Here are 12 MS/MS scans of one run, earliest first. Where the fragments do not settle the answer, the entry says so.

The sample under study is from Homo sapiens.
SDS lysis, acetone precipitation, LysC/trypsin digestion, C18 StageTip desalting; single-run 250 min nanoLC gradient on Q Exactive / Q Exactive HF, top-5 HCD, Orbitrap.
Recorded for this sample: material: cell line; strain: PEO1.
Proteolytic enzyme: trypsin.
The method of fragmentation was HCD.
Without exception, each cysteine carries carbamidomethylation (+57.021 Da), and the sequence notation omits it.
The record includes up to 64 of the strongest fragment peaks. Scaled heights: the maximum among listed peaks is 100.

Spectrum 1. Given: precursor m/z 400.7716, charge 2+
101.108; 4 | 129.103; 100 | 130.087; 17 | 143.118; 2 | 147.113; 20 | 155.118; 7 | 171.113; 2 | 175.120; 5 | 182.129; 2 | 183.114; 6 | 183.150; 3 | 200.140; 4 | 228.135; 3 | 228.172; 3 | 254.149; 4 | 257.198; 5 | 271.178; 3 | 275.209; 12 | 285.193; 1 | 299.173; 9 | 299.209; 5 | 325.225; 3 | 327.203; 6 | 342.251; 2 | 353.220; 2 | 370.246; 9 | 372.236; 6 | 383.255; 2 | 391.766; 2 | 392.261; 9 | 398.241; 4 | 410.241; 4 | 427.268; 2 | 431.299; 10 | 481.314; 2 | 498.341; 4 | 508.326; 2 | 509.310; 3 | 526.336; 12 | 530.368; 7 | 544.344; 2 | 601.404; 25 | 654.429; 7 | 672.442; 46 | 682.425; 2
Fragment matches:
101.11,a1
129.10,y1-H2O
130.09,y1-NH3
143.12,int. AV-CO
147.11,y1
171.11,int. AV
182.13,b2-H2O
183.11,b2-NH3
200.14,b2
228.14,int. AVG
228.17,int. VK
254.15,b3-NH3
257.20,y2-H2O
271.18,b3
275.21,y2
285.19,int. GVK
299.17,int. AAVG
327.20,int. AVGV
342.25,a4
353.22,b4-NH3
370.25,b4
391.77,p-H2O++
392.26,p-NH3++
410.24,b5-NH3
427.27,b5
431.30,y4
498.34,a6
508.33,b6-H2O
509.31,b6-NH3
526.34,b6
530.37,y5
601.40,y6
654.43,b7
672.44,y7
Hits:
* KAAVGVKK (very high)
Mods: none
Elemental formula: C36H69N11O9
Bond coverage: 7 of 7
Taxon: Homo sapiens
Residues whose order the peaks leave open: none

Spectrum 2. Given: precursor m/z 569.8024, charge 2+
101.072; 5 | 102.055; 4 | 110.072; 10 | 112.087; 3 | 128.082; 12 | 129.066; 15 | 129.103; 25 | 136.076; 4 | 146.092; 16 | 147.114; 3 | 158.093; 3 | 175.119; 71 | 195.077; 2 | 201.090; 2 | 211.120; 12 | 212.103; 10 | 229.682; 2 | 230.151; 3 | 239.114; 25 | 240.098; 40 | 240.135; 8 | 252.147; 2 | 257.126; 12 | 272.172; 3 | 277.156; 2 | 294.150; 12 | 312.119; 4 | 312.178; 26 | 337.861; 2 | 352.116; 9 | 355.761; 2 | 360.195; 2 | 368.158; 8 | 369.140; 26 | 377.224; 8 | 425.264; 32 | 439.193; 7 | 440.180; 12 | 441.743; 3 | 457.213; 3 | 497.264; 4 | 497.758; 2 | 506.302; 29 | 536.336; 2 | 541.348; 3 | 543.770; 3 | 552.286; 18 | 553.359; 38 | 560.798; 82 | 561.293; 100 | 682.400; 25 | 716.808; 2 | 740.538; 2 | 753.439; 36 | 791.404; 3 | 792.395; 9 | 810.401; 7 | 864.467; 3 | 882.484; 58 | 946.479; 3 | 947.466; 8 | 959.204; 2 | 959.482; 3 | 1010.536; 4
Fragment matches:
101.07,a1
102.06,immonium E
110.07,immonium H
112.09,immonium R-NH3
158.09,y1-NH3
175.12,y1
201.09,int. EA
239.11,b2-H2O
240.10,b2-NH3
257.13,b2
312.18,y2
368.16,b3-H2O
369.14,b3-NH3
377.22,y6++
425.26,y3
439.19,b4-H2O
440.18,b4-NH3
441.74,y7++
497.26,y8-NH3++
536.34,y4-NH3
553.36,y4
560.80,p-H2O++
561.29,p-NH3++
682.40,y5
753.44,y6
810.40,b7-NH3
864.47,y7-H2O
882.48,y7
946.48,b8-H2O
947.47,b8-NH3
1010.54,y8
Hits:
* QQEAEKLHR (very high)
Mods: none
Elemental formula: C47H79N17O16
Bond coverage: 8 of 8
Taxon: Homo sapiens
Residues whose order the peaks leave open: none

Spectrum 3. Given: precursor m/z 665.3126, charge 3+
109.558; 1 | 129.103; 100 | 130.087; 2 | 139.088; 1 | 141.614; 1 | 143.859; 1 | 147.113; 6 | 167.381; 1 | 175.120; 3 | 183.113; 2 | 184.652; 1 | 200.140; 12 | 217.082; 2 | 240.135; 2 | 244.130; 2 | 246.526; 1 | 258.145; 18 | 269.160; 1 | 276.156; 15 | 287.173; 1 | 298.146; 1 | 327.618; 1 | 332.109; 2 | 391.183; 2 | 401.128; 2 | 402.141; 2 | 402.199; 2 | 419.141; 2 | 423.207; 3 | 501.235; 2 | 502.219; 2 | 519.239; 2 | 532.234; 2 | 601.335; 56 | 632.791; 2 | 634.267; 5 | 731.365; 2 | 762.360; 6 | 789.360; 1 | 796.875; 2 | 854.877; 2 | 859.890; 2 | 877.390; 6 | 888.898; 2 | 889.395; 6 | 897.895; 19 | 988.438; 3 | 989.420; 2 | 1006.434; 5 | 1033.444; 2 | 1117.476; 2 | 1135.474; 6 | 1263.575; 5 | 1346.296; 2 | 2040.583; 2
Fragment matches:
129.10,y1-H2O
130.09,y1-NH3
147.11,y1
183.11,b2-NH3
200.14,b2
217.08,int. ES
244.13,int. DK
258.15,y2-H2O
269.16,b3-H2O
276.16,y2
287.17,b3
332.11,int. SDE
391.18,y3
402.20,b4
419.14,int. SDES
501.24,y4-H2O
502.22,y4-NH3
519.24,y4
634.27,y5
731.37,b7
762.36,y6
796.88,y13++
859.89,b15++
877.39,y7
888.90,y15-H2O++
889.40,y15-NH3++
897.90,y15++
988.44,y8-H2O
989.42,y8-NH3
1006.43,y8
1117.48,y9-H2O
1135.47,y9
1263.58,y10
Hits:
* AKSDESIKEEDKDQDEK (very high)
Mods: none
Elemental formula: C80H132N22O37
Bond coverage: 13 of 16
Taxon: Homo sapiens
Residues whose order the peaks leave open: A1-K2, E5-I7

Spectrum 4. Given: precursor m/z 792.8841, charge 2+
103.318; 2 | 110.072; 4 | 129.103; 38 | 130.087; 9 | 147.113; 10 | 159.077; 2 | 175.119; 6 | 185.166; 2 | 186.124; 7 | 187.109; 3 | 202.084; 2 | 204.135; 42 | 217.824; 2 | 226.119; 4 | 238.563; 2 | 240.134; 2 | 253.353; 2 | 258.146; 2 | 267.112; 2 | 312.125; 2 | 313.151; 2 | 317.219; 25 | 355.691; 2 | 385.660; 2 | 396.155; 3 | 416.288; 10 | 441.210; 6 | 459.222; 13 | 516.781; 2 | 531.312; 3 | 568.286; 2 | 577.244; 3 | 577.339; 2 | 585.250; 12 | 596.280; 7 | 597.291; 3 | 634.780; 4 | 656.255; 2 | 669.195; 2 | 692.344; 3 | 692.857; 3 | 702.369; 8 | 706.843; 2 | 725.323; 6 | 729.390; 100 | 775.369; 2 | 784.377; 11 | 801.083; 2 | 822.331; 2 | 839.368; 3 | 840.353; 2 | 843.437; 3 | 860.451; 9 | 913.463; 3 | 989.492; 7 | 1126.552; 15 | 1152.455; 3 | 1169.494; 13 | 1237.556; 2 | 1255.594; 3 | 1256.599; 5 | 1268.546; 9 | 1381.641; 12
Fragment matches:
110.07,immonium H
129.10,y1-H2O
130.09,y1-NH3
147.11,y1
186.12,y2-H2O
187.11,y2-NH3
202.08,b2
204.14,y2
240.13,int. KE-H2O
258.15,int. KE
267.11,int. EH
313.15,b3-NH3
317.22,y3
396.16,int. EHE
416.29,y4
441.21,b4-H2O
459.22,b4
531.31,y5
568.29,a5
585.25,b10++
596.28,b5
634.78,b11++
692.34,y12++
725.32,b6
784.38,p-NH3++
839.37,b7
860.45,y8
989.49,y9
1126.55,y10
1152.46,b10-NH3
1169.49,b10
1255.59,y11
1268.55,b11
1381.64,b12
Hits:
* SNKEHENNTDVLGK (very high)
Mods: none
Elemental formula: C64H105N21O26
Bond coverage: 11 of 13
Taxon: Homo sapiens
Residues whose order the peaks leave open: S1-N2, N8-T9

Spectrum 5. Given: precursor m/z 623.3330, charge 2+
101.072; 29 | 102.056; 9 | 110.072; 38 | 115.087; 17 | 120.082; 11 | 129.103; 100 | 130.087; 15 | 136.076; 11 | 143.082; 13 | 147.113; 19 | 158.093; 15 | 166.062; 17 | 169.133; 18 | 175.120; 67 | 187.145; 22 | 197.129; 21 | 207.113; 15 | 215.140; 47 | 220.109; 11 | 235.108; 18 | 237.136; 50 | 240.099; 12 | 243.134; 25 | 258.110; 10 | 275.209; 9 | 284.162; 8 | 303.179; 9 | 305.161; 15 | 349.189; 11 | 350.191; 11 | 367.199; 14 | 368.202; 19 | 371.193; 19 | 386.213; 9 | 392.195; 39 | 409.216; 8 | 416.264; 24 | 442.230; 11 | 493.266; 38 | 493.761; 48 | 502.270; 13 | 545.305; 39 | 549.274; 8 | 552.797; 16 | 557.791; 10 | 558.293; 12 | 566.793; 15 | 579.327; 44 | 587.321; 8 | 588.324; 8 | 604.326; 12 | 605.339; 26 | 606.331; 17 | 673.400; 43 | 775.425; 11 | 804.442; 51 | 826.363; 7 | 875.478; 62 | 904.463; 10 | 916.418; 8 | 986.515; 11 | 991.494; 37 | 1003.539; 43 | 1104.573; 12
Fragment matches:
101.07,immonium Q
102.06,immonium E
158.09,y1-NH3
175.12,y1
215.14,a2
240.10,int. EQ-H2O
243.13,b2
258.11,int. EQ
303.18,y2
371.19,b3
416.26,y3
442.23,b4
493.27,y8-H2O++
493.76,y8-NH3++
502.27,y8++
545.31,y4
557.79,y9-H2O++
558.29,y9-H2O++ 13C
566.79,y9++
673.40,y5
804.44,y6
875.48,y7
986.52,y8-NH3
1003.54,y8
Hits:
* LEQAMKEIQR (very high)
Mods: none
Elemental formula: C52H92N16O17S
Bond coverage: 9 of 9
Taxon: Homo sapiens
Residues whose order the peaks leave open: none

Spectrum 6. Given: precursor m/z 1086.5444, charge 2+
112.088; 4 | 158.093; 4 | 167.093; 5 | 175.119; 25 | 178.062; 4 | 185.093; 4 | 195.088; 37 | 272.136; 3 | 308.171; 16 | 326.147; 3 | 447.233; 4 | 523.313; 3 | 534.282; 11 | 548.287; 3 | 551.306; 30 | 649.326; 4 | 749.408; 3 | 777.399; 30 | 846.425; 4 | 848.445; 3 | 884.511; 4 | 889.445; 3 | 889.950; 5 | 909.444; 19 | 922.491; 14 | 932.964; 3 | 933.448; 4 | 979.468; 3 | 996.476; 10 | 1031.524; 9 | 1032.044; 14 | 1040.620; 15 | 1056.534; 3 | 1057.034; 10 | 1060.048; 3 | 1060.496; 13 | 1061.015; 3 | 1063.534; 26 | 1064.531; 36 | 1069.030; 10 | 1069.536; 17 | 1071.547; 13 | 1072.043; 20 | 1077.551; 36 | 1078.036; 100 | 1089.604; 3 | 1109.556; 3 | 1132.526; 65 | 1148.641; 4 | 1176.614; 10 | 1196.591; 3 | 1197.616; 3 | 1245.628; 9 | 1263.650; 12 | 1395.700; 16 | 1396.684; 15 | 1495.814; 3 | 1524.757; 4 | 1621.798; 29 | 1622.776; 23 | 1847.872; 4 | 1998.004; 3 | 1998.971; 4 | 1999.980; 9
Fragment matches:
112.09,immonium R-NH3
158.09,y1-NH3
167.09,a2
175.12,y1
185.09,int. SP
195.09,b2
272.14,y2-NH3
308.17,b3
447.23,y4
523.31,a5
534.28,b5-NH3
548.29,y5
551.31,b5
649.33,y6
749.41,a7
777.40,b7
848.45,b8
889.45,y16++
889.95,y16++ 13C
909.44,y8
932.96,y17++
933.45,b18-H2O++
996.48,y9
1063.53,b10
1077.55,p-H2O++
1078.04,p-NH3++
1109.56,y10
1176.61,b11
1196.59,y11
1245.63,b12-H2O
1263.65,b12
1395.70,y13
1524.76,y14
1621.80,y15
1847.87,y17-NH3
1998.00,b19
Hits:
* GHLSRPEAQSLSPYTTSANR (very high)
Mods: none
Elemental formula: C91H146N30O32
Bond coverage: 15 of 19
Taxon: Homo sapiens
Residues whose order the peaks leave open: G1-H2, P13-Y14, S17-N19

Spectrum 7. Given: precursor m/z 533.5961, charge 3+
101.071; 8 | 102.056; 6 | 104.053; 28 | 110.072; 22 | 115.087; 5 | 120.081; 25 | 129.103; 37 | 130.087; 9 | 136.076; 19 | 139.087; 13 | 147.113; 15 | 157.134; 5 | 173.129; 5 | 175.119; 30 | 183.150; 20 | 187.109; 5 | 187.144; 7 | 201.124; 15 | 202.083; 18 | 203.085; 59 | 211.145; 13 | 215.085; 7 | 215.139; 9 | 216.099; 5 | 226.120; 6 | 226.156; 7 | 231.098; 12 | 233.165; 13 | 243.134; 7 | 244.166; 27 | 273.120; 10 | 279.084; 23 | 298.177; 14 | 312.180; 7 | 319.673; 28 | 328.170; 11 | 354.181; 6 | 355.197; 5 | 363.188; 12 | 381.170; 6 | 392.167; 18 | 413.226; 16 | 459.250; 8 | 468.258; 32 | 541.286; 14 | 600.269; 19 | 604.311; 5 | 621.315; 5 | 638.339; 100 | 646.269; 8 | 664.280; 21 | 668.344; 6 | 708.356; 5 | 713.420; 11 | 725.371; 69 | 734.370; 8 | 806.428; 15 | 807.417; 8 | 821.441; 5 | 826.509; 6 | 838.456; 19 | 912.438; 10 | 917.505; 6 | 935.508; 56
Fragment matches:
101.07,immonium Q
104.05,immonium M
110.07,immonium H
173.13,int. LS-CO
175.12,y1
183.15,int. PL-CO
201.12,int. LS
202.08,int. SGG
211.15,int. PL
215.09,b2-CH4SO
226.12,int. PQ
273.12,int. SGGA
279.08,b2
298.18,int. PLS
312.18,y2
319.67,y5++
328.17,b3-CH4SO
354.18,y6-H2O++
363.19,y6++
392.17,b3
413.23,y3
459.25,y8-H2O++
468.26,y8++
541.29,y4
604.31,y12++
621.32,y5-NH3
638.34,y5
646.27,b7-H2O
664.28,b7
725.37,y6
838.46,y7
917.51,y8-H2O
935.51,y8
Hits:
* M(+15.99)MLSGGAPLSPQTHR (low)
* MM(+15.99)LSGGAPLSPQTHR (low)
The fragments leave the site open.
Taxon: Homo sapiens

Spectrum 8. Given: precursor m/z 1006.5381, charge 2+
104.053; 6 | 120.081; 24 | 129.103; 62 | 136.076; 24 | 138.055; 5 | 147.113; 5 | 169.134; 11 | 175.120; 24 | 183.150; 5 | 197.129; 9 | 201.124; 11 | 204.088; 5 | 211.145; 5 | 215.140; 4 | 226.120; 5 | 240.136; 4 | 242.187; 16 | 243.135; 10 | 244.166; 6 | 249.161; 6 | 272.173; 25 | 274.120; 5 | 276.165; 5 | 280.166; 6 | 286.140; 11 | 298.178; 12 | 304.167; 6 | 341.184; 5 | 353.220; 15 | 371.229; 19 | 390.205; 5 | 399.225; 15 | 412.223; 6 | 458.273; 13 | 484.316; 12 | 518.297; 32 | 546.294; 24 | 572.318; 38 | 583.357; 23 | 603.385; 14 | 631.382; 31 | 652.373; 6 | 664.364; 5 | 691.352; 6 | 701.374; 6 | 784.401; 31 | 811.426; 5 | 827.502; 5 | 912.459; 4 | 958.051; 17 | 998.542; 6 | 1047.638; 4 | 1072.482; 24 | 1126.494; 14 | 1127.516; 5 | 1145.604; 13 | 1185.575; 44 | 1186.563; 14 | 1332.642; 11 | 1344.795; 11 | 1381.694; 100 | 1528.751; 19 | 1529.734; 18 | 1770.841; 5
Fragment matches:
120.08,immonium F
169.13,int. PV-CO
175.12,y1
197.13,int. PV
215.14,int. EL-CO
226.12,int. QP
242.19,b2
243.14,int. EL
274.12,int. LC
353.22,b3-H2O
371.23,b3
390.21,int. ELF
458.27,y4
484.32,b4
518.30,int. KELF
572.32,y5
603.39,a5
631.38,b5
691.35,y12++
784.40,y7
827.50,b7
912.46,y8
1072.48,y9
1185.58,y10
1381.69,y12
1528.75,y13
Hits:
* LKELFPVLCQPDNPSVR (very high)
Mods: only the fixed ones
Elemental formula: C90H146N24O26S
Bond coverage: 11 of 16
Taxon: Homo sapiens
Residues whose order the peaks leave open: L1-K2, P6-V7, P11-D12, P14-V16

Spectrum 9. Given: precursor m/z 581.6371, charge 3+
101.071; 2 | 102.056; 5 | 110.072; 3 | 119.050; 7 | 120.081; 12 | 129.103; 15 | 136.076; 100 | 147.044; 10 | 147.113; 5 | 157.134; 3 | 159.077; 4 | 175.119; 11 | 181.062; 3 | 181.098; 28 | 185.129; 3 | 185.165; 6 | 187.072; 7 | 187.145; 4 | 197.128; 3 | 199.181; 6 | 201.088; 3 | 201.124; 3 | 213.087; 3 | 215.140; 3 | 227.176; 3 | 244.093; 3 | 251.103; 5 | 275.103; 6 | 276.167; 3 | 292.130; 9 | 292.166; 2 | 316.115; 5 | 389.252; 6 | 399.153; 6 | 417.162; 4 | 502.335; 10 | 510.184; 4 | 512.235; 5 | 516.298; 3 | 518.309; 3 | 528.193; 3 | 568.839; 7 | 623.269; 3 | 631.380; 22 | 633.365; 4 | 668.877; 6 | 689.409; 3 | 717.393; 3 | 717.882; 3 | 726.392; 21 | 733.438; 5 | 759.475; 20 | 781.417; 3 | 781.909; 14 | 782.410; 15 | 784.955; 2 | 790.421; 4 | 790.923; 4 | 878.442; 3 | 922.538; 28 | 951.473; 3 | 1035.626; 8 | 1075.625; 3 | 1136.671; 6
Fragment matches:
101.07,immonium Q
102.06,immonium E
136.08,immonium Y
159.08,int. DA-CO
175.12,y1
187.07,int. DA
187.15,int. TL-CO
197.13,int. TL-H2O
199.18,int. IL-CO
201.09,int. AE
215.14,int. TL
227.18,int. IL
244.09,int. QD
275.10,b2-NH3
276.17,y2
292.13,b2
292.17,int. YK
316.12,int. DAE
389.25,y3
417.16,int. DAET
502.34,y4
518.31,y8++
568.84,y9++
631.38,y5
633.37,y10++
668.88,y11++
717.39,y12-H2O++
717.88,y12-NH3++
726.39,y12++
759.48,y6
781.42,y13-H2O++
781.91,y13-NH3++
782.41,y13-NH3++ 13C
790.42,y13++
790.92,y13++ 13C
922.54,y7
1035.63,y8
1136.67,y9
Hits:
* YQDAETLYKEILTR (very high)
Mods: none
Elemental formula: C78H123N19O26
Bond coverage: 13 of 13
Taxon: Homo sapiens
Residues whose order the peaks leave open: none

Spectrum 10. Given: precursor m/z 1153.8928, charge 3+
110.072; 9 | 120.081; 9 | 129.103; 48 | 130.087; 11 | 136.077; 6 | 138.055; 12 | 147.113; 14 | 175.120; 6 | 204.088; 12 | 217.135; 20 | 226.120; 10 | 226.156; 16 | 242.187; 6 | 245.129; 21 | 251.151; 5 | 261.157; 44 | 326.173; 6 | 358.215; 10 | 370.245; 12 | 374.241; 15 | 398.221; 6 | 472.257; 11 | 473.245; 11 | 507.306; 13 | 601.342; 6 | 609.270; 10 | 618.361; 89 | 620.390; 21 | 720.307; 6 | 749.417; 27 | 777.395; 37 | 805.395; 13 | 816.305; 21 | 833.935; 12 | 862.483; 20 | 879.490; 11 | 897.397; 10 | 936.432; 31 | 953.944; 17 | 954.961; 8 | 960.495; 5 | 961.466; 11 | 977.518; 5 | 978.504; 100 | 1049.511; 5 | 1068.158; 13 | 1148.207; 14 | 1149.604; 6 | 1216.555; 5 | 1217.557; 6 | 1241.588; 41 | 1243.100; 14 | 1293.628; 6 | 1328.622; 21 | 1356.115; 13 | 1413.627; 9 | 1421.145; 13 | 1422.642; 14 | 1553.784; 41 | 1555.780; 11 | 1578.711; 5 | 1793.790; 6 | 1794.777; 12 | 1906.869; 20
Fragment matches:
110.07,immonium H
120.08,immonium F
129.10,y1-H2O
130.09,y1-NH3
136.08,immonium Y
147.11,y1
217.14,int. PF-CO
226.16,int. PK
242.19,b2
245.13,int. PF
251.15,int. HL
261.16,y2
326.17,int. DIP
358.22,int. PFI
370.25,b3
374.24,y3
472.26,int. PFIN
507.31,b4
601.34,y5-NH3
618.36,y5
620.39,b5
749.42,b6
777.40,y13++
833.94,y14++
862.48,y7
897.40,b16++
953.94,b17++
960.50,b8-H2O
961.47,b8-NH3
977.52,y8
978.50,b8
1148.21,p-NH3+++
1241.59,y22++
1328.62,y11
1356.12,b24++
1553.78,y13
1793.79,b16
1906.87,b17
Hits:
* IKQHLENDPGSNEDTDIPKGYMDLMPFINK (very high)
Mods: none
Elemental formula: C151H235N39O50S2
Bond coverage: 16 of 29
Taxon: Homo sapiens
Residues whose order the peaks leave open: I1-K2, N7-D8, P9-D16, P18-K19, G20-M22, P26-F27

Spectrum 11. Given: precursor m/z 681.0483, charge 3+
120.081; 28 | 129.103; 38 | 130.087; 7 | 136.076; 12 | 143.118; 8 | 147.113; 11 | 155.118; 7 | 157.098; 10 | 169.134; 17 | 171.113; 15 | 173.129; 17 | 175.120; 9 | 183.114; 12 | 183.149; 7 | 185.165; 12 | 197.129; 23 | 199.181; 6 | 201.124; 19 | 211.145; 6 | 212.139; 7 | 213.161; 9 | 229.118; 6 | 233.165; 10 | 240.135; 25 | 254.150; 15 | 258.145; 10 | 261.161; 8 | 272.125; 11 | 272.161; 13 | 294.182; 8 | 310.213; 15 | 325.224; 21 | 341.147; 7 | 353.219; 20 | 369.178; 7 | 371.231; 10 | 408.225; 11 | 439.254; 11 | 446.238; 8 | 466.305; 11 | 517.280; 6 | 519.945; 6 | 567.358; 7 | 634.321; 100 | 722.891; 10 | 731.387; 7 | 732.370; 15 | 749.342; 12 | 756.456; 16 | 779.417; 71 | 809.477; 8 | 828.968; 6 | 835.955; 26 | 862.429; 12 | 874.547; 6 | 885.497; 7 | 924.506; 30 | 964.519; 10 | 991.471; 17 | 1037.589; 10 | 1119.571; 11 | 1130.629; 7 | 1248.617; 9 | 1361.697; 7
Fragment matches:
120.08,immonium F
129.10,y1-H2O
130.09,y1-NH3
143.12,a2
147.11,y1
169.13,int. PV-CO
171.11,b2
173.13,int. TV-CO
183.11,int. TV-H2O
183.15,int. LP-CO
185.17,int. VL-CO
197.13,int. PV
201.12,int. TV
211.15,int. LP
213.16,int. VL
229.12,int. ID
240.14,int. EK-H2O
254.15,b3-H2O
258.15,int. EK
272.16,b3
294.18,y2
310.21,int. VLP
341.15,int. PEN
353.22,b4-H2O
371.23,b4
408.23,y3
439.25,int. PVIE
466.31,b5-H2O
634.32,y5
749.34,y6
779.42,y13++
835.96,y14++
862.43,y7
885.50,y15++
964.52,y17++
991.47,y8
1119.57,y9
1248.62,y10
1361.70,y11
Hits:
* LGTVLPVIEKEIDPENFK (very high)
Mods: none
Elemental formula: C94H153N21O29
Bond coverage: 15 of 17
Taxon: Homo sapiens
Residues whose order the peaks leave open: P6-V7, P14-E15

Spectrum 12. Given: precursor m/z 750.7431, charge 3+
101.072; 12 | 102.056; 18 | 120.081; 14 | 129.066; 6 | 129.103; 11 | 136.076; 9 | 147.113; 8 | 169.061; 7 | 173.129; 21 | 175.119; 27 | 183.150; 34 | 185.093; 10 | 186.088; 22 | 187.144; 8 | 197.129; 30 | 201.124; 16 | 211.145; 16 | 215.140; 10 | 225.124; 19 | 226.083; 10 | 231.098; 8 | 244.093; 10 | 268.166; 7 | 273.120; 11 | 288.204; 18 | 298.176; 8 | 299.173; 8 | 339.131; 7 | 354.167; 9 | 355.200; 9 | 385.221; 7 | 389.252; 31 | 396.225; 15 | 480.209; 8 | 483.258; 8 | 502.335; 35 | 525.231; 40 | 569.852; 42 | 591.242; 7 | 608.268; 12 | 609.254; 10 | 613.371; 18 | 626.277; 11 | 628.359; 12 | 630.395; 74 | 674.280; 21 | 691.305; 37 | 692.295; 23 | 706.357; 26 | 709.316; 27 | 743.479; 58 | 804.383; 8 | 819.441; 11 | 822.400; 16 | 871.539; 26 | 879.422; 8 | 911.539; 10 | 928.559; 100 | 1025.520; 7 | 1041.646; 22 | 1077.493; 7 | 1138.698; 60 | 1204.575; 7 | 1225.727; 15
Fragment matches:
101.07,immonium Q
102.06,immonium E
175.12,y1
183.15,int. PL-CO
185.09,int. SP
186.09,int. GQ
187.14,int. TL-CO
197.13,a2
211.15,int. PL
215.14,int. TL
225.12,b2
226.08,int. EN-H2O
244.09,int. EN
268.17,int. PLG
273.12,int. NGT
288.20,y2
298.18,int. SPL
299.17,int. LGQ
354.17,b3
355.20,int. SPLG
389.25,y3
396.23,int. PLGQ
502.34,y4
525.23,b5
569.85,y10++
608.27,b6-H2O
609.25,b6-NH3
613.37,y11++
626.28,b6
630.40,y5
709.32,b7-H2O
743.48,y6
822.40,b8-H2O
871.54,y7
879.42,b9-H2O
911.54,y8-NH3
928.56,y8
1041.65,y9
1138.70,y10
1225.73,y11
Hits:
* (-17.03)-QLENGTTLGQSPLGQIQLTIR (very high)
Mods: cyclisation to pyroglutamate on the N-terminus
Elemental formula: C97H164N28O33
Bond coverage: 15 of 20
Taxon: Homo sapiens
Residues whose order the peaks leave open: Q1-L2, N4-G5, T7-Q10